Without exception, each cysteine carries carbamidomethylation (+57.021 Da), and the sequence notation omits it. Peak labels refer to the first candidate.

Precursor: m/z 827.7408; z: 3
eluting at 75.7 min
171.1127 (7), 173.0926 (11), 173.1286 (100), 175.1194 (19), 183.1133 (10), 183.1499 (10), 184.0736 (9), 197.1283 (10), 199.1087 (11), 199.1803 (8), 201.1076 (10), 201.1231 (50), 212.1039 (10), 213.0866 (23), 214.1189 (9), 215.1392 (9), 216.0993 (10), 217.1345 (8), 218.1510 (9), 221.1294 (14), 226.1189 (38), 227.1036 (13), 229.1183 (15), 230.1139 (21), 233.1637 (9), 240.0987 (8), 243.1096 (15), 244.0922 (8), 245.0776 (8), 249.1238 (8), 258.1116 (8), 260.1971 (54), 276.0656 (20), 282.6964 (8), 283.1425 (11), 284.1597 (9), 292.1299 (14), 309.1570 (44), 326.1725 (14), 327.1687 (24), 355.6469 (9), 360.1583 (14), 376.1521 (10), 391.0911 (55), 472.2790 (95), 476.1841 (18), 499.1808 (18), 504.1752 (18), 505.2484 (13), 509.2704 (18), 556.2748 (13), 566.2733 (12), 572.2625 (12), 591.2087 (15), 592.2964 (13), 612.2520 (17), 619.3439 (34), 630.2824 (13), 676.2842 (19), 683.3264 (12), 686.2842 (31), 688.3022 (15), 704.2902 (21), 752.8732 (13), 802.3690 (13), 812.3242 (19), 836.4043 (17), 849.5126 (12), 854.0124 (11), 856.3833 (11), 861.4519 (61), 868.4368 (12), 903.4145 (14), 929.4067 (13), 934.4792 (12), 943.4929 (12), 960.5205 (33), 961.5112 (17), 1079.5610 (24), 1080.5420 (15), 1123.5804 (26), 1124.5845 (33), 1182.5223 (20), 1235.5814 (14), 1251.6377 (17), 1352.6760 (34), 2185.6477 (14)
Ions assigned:
173.1286	a(2)
472.2790	y(4)
861.4519	y(7)
391.0911	internal CDD
260.1971	y(2)
201.1231	b(2)
309.1570	internal PQT-18
619.3439	y(5)
1352.6760	y(11)
960.5205	y(8)
1124.5845	y(9) M+1
686.2842	b(6)-18
1123.5804	y(9)
327.1687	internal PQT
704.2902	b(6)
476.1841	b(4)
504.1752	internal CDDL
1251.6377	y(10)
591.2087	b(5)
360.1583	internal FPD
326.1725	internal DLP
929.4067	b(8)
943.4929	y(8)-17
183.1133	b(2)-18
Match: TVCDDLPQTVTQYVNQFPDLK
Assignment confidence: 99%
Other contenders: none
Modifications: only the fixed ones; Calculated mass: 2480.1893 Da; Error: +4.5 ppm; Bond coverage: 13 of 20; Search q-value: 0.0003; Order taken from the database: T1-V2, C3-D4, P7-Q8, T9-V10, N15-Q16, P18-D19, L20-K21

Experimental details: The digest was prepared with trypsin. The experiment used HCD for fragmentation.